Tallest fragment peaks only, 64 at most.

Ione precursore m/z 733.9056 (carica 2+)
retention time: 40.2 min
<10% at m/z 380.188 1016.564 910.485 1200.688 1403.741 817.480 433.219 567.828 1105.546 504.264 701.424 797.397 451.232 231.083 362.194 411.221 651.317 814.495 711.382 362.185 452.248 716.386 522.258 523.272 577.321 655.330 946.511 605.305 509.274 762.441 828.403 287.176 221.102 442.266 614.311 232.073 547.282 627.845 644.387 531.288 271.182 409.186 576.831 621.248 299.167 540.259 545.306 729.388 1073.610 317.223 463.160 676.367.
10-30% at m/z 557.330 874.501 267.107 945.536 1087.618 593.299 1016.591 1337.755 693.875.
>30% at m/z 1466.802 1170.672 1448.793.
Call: EHLAAAGFLPEALK [99%]
PTMs: none | Elemental formula: C68H107N17O19 | Calculated mass: 1465.7929 Da | Precursor error: +2.5 ppm | Backbone bonds with an ion: 10 of 13 | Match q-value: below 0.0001 | Protein's organism: Caulobacter vibrioides | Neutral mass: 1465.797 Da
Interpreted peaks:
ion	m/z
b2	267.107
b3-H2O	362.185
b3	380.188
internal LPEA	411.221
b4-H2O	433.219
y4-H2O	442.266
b4	451.232
b10²⁺	504.264
b5	522.258
y5	557.330
b6	593.299
b8	797.397
y7	817.480
y8	874.501
b9	910.485
y9	945.536
y10	1016.564
y11	1087.618
y12	1200.688
y13	1337.755
parent	1466.802

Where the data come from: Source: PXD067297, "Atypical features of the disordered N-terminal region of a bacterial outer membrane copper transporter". Species of origin: Caulobacter vibrioides NA1000. Conditions of this sample: strain: NA1000; medium: PYE. The protease here was trypsin. Tandem mass spectra were obtained on timsTOF Pro.